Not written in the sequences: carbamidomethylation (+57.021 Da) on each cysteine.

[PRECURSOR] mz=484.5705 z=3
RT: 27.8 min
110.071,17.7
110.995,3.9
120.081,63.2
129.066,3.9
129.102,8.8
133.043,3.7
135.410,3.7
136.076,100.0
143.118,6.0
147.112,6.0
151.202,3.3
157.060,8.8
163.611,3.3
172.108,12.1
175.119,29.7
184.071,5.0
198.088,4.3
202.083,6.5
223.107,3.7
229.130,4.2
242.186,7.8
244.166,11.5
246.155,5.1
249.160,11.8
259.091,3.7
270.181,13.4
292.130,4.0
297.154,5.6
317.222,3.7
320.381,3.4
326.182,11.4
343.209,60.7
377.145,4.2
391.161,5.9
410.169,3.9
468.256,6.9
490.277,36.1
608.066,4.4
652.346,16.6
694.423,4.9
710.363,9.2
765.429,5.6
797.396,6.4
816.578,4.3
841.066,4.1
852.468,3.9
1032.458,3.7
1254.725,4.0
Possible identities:
* LYQSYSGYFPAR 99%
Molecular formula: C69H94N16O19
Explained intensity: 63%
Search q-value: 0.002
Residues whose order the peaks leave open: L1-Y5, G7-Y8
Fragment annotation:
Imm-F	120.081
Imm-Y	136.076
y3 2+	172.108
y1	175.119
y2-NH3	229.130
y2	246.155
a2	249.160
int. YQ	292.130
y3-NH3	326.182
y3	343.209
y4	490.277
y6	710.363
y7	797.396

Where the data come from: Digested with trypsin. These spectra were measured on Q Exactive.